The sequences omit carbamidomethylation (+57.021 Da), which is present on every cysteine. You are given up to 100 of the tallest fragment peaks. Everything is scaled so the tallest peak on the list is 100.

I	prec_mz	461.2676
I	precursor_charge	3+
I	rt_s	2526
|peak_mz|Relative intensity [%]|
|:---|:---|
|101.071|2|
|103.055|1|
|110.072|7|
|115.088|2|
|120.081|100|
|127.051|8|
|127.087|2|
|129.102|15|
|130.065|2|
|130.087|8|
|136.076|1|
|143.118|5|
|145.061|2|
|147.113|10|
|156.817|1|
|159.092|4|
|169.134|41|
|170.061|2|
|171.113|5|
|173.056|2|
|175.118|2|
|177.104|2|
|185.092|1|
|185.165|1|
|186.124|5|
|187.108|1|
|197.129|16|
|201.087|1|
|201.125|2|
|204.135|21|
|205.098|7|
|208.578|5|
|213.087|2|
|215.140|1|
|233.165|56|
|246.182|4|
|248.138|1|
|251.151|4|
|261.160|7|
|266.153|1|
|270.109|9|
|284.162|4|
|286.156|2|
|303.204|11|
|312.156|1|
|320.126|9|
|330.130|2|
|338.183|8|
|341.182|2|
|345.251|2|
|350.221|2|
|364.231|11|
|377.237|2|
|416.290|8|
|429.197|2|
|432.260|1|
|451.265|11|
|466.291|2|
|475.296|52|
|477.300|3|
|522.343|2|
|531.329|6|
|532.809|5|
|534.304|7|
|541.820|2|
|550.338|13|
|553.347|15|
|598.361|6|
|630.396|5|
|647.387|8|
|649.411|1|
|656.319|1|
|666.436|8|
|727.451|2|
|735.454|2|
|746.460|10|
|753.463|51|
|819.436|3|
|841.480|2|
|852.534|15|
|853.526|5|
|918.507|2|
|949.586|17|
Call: LFGDPVSLHLVGK
How sure: confident
Molecular formula: C65H104N16O17
Calculated mass: 1380.7765 Da
Precursor error: +3.2 ppm
Intensity explained: 80%
Observed mass: 1380.781 Da
Residues the ladder does not order: L1-F2
Labelled peaks: 147.113 [y1]; 204.135 [y2]; 303.204 [y3]; 416.290 [y4]; 553.347 [y5]; 666.436 [y6]; 753.463 [y7]; 377.237 [y7 2+]; 852.534 [y8]; 949.586 [y9]; 475.296 [y9 2+]; 532.809 [y10 2+]; 261.160 [b2]; 129.102 [y1-H2O]; 130.087 [y1-NH3]; 186.124 [y2-H2O]; 187.108 [y2-NH3]; 649.411 [y6-NH3]; 735.454 [y7-H2O]; 466.291 [y9-H2O 2+]; 233.165 [a2]; 145.061 [internal GD-CO]; 169.134 [internal PV-CO]; 173.056 [internal GD]; 177.104 [internal FG-CO]; 185.092 [internal DP-CO]; 197.129 [internal PV]; 201.125 [internal SL]; 205.098 [internal FG]; 213.087 [internal DP]; 251.151 [internal LH]; 270.109 [internal GDP]; 284.162 [internal PVS]; 312.156 [internal DPV]; 320.126 [internal FGD]; 338.183 [internal SLH]; 350.221 [internal HLV]; 451.265 [internal SLHL]; 534.304 [internal PVSLH]; 647.387 [internal PVSLHL]; 110.072 [imm. H]; 120.081 [imm. F]

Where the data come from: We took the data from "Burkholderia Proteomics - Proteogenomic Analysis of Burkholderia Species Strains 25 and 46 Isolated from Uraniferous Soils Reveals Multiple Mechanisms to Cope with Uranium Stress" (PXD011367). Species sampled: Burkholderia sp. H5.7(2011). Conditions of this sample: strain: SRS-46; genome: SAMN08567954; material: cells; treatment: untreated (no uranium); dose: 0 µM uranium; time: 1 day; medium: 4 M medium with 0.04% yeast extract. The digestion used trypsin. Measurements were performed with Q Exactive as the instrument.